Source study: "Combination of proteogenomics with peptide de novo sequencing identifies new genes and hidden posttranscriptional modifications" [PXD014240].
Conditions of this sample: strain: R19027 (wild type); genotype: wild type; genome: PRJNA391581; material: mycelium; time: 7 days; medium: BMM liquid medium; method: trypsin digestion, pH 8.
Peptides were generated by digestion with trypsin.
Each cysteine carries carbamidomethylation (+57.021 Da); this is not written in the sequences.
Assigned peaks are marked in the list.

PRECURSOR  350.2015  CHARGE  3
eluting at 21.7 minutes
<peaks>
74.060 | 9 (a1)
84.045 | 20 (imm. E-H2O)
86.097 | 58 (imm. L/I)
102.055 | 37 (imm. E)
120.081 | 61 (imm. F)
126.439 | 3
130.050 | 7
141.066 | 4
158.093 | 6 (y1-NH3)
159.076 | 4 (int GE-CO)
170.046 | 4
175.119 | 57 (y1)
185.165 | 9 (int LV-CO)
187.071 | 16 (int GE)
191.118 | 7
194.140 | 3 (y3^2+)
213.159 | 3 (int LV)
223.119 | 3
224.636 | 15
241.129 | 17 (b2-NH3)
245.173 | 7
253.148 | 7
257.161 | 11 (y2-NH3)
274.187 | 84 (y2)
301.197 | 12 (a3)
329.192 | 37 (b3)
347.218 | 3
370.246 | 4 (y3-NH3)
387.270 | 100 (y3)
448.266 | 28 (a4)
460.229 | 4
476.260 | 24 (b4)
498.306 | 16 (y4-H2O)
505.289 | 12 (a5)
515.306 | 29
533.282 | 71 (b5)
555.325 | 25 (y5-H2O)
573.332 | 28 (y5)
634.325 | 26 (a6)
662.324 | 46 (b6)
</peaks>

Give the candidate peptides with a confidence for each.
  TRAFGELVR	99%

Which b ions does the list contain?
b3, b4, b5 and b6.

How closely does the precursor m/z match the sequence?
The theoretical value, m/z 350.2015, yields a relative error of +0.1 ppm.